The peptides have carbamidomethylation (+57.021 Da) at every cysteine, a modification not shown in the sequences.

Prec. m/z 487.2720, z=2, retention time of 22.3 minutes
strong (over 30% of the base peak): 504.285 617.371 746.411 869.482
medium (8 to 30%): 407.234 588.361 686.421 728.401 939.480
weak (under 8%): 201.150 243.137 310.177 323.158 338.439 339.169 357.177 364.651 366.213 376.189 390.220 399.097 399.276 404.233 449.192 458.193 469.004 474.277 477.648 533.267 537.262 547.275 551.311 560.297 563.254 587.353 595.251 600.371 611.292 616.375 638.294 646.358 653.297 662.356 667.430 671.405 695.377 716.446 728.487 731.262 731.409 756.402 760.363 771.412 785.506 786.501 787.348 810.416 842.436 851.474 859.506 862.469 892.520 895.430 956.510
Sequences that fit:
* NLEIPPYK [almost certain]
Mods: none
Measured neutral mass: 972.529 Da
Termini: one end was not made by the enzyme
Stretches of unproven order: Y7-K8
Interpreted peaks: 243.137 = int LE, 310.177 = y2, 339.169 = b3-H2O, 357.177 = b3, 407.234 = y3, 504.285 = y4, 617.371 = y5, 646.358 = b6-H2O, 728.401 = y6-H2O, 746.411 = y6, 810.416 = b7-NH3, 859.506 = y7

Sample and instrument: Species of origin: Phytophthora nicotianae. Sample conditions: material: zoospore flagella membrane fraction; time: zoospore stage; medium: V8 liquid medium, then 2% water agar for 7 days, zoospores released in water; extract: membrane-enriched (Mem-PER), SDS-PAGE gel band in-gel tryptic digest. Digested with trypsin. What were the spectra measured on? timsTOF Pro.